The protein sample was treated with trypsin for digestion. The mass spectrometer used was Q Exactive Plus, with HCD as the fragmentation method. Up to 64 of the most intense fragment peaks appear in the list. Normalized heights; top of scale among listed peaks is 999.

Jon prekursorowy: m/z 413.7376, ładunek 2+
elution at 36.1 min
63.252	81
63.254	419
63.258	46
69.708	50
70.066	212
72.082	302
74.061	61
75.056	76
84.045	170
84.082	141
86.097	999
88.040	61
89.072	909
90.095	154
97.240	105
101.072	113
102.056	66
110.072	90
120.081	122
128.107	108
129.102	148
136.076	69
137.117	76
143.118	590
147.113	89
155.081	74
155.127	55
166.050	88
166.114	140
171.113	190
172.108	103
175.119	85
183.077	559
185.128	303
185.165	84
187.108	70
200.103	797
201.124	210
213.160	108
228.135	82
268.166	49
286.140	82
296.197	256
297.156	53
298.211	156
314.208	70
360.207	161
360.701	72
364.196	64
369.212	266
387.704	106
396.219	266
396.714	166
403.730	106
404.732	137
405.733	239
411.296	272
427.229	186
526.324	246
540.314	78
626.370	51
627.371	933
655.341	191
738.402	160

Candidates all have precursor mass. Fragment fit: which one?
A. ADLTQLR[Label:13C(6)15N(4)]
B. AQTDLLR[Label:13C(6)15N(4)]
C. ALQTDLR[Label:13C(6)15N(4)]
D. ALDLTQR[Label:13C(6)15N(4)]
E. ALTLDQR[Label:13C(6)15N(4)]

Which one? B, AQTDLLR[Label:13C(6)15N(4)]. Per candidate, the matched b and y ions number 2 for A, 6 for B, 2 for C, 1 for D and 1 for E.

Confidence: firm, 99%
Explained peaks: y1 (185.128); y2 (298.211); y3 (411.296); y4 (526.324); y5 (627.371); b2 (200.103); y6-NH3 (738.402); y6-H2O++ (369.212); b2-NH3 (183.077); a2 (172.108); parent-H2O++ (404.732); immonium T (74.061); immonium Q-NH3 (84.045); immonium L/I (86.097); immonium D (88.040); immonium Q (101.072)